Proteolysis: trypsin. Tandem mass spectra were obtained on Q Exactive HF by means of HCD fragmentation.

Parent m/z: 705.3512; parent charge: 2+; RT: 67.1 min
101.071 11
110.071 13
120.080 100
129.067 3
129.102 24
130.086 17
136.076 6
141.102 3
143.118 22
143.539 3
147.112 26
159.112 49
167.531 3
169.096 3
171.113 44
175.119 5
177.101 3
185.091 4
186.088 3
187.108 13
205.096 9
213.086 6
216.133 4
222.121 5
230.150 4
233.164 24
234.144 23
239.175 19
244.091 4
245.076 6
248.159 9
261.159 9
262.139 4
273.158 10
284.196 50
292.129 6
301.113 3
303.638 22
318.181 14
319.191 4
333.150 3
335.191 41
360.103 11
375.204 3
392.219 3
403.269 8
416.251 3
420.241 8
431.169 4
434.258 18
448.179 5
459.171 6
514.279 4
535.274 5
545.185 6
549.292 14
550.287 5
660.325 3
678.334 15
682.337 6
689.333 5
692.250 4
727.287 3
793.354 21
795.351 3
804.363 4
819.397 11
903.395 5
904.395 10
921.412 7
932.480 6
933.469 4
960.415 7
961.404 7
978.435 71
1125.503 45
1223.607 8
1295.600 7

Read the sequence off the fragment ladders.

Given a precursor m/z of 705.3512 and a charge of 2+, the neutral mass equals 1408.688 Da.

The y series is read from the C-terminus and starts from water plus a proton (19.018):
y1 147.112: +128.094 = K
y2 248.159: +101.047 = T
y3 319.191: +71.032 = A
y4 420.241: +101.050 = T
y5 535.274: +115.033 = D
y6 682.337: +147.063 = F
y7 819.397: +137.060 = H
y8 932.480: +113.083 = L/I
y 1223.607: +291.127 = a gap that fits Q + Y (order open)
From: last y ion; to: whole peptide (MH+); difference: 186.09 = a gap that fits W, or S + V (order open)

What the steps support is [gap 186.09][gap 291.127]LHFDTATK; they leave the rest open. I and L are not distinguished.

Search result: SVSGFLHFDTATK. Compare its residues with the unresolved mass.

186.09 = SV (calculated 186.100)
291.127 = SGF (calculated 291.122)
The whole peptide comes to 1408.699 Da, against 1408.688 measured.

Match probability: 90%
Fragment assignments: 147.112 (y1), 248.159 (y2), 319.191 (y3), 420.241 (y4), 535.274 (y5), 682.337 (y6), 819.397 (y7), 932.480 (y8), 1223.607 (y11), 187.108 (b2), 129.102 (y1-H2O), 130.086 (y1-NH3), 230.150 (y2-H2O), 169.096 (b2-H2O), 159.112 (a2), 292.129 (internal SGF), 318.181 (internal GFL), 110.071 (Imm-H), 120.080 (Imm-F)
Another precursor seems to contribute: IGIFGQDEDVTSK (2+), giving 171.113 (b2), 234.144 (y2), 284.196 (b3), 335.191 (y3), 434.258 (y4), 793.354 (y7), 921.412 (y8), 978.435 (y9), 1125.503 (y10), 1295.600 (y12)